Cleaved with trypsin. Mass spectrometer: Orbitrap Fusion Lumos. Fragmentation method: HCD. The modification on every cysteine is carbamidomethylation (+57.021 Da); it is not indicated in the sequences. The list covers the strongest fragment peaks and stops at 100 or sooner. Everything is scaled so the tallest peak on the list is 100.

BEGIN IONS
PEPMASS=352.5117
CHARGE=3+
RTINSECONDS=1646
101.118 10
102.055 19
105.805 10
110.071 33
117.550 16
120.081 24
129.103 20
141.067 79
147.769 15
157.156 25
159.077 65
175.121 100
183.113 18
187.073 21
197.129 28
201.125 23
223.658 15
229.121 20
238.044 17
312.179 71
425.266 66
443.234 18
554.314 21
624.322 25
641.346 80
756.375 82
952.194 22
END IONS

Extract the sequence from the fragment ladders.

At charge 3+, a precursor m/z of 352.5117 gives a neutral mass of 1054.513 Da.

y series (read from the C-terminus; start 19.018, water plus a proton):
y1 175.121: +156.103 = R
y2 312.179: +137.058 = H
y3 425.266: +113.087 = L/I
y4 554.314: +129.048 = E
y5 641.346: +87.032 = S
y6 756.375: +115.029 = D
Delta (MH+ - last y): 299.15 = a mass that would fit L/I + W

Reading, N- to C-terminus: {299.15}DSELHR (unresolved stretches are given as masses). L = Leu or Ile.

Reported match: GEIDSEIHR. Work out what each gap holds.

299.15: GEI, 299.148 by calculation
Total: 1054.504 Da calculated, 1054.513 Da from the precursor.

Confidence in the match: confident
Peaks accounted for: 102.055 Imm-E; 110.071 Imm-H; 159.077 a2; 175.121 y1; 187.073 b2; 201.125 internal-ID-CO; 229.121 internal-ID; 312.179 y2; 425.266 y3; 554.314 y4; 624.322 y5-NH3; 641.346 y5; 756.375 y6